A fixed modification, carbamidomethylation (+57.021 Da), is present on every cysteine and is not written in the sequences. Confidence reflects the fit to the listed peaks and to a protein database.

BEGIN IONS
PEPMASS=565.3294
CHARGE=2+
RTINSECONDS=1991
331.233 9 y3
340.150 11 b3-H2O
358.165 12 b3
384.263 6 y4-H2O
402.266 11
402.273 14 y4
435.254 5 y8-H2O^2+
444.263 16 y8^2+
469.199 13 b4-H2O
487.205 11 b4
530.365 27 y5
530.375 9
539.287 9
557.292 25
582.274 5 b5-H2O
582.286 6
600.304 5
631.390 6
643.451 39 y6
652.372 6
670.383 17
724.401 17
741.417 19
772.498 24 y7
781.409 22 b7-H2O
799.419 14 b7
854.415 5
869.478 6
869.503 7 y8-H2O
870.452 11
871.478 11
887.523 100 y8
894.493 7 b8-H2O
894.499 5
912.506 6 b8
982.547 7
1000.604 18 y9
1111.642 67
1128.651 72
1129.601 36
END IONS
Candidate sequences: {"EIDELKALAK": "almost certain"}
PTMs: none; Precursor error: +4.6 ppm; Matched intensity: 51%; Backbone bonds with an ion: 8 of 9; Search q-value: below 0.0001; Precursor neutral mass: 1128.644 Da

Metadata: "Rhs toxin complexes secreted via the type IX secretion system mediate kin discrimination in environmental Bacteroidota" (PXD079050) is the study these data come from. Sample organism: Chryseobacterium nematophagum. Experimental condition: material: culture supernatant (secreted proteins); time: overnight culture; extract: TCA precipitation. The protease used was trypsin. The instrument was timsTOF HT.